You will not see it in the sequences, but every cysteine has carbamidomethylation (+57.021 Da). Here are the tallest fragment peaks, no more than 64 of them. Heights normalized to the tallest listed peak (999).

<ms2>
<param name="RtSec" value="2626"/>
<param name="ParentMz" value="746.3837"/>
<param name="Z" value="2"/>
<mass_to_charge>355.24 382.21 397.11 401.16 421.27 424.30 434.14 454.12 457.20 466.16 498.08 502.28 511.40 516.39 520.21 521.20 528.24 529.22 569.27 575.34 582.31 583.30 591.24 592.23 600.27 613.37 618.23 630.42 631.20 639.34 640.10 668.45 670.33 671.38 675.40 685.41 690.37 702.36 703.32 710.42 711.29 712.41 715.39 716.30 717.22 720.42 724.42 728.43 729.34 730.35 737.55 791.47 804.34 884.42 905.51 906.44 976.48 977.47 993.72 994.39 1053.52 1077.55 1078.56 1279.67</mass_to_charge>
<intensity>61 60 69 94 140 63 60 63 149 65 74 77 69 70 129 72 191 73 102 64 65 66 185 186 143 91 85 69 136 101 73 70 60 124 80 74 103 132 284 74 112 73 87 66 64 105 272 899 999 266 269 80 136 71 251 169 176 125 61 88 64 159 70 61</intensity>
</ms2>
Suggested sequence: LTEATATNVAVAHGH [very high, 99%]
Molecular formula: C63H102N20O22
Theoretical neutral mass: 1490.7478 Da
Matched intensity: 30%
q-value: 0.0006
Precursor neutral mass: 1490.753 Da
Residues the ladder does not order: L1-T2, E3-A4, A12-H13, G14-H15
Peaks accounted for: 421.27: y4 | 520.21: y5 | 591.24: y6 | 690.37: y7 | 804.34: y8 | 905.51: y9 | 976.48: y10 | 1077.55: y11 | 639.34: y13++ | 516.39: b5 | 1279.67: b13 | 502.28: y5-H2O | 397.11: b4-H2O | 569.27: b6-H2O | 670.33: b7-H2O | 884.42: b9-NH3 | 1053.52: b11-H2O | 737.55: precursor-H2O++ | 906.44: y9 isotope | 977.47: y10 isotope | 1078.56: y11 isotope

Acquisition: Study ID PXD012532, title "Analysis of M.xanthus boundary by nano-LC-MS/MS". In terms of species, the sample is from Myxococcus xanthus DK 1622. Sample conditions: strain: DK1622; material: colony cells from interaction zone; medium: CTT agar (1.5%); pairing: wild type with wild type (non-boundary); genotype: wild type. The proteins underwent trypsin digestion. Instrument: LTQ Orbitrap Velos; fragmentation: CID. MS2 resolution: low (0.5 m/z tolerance).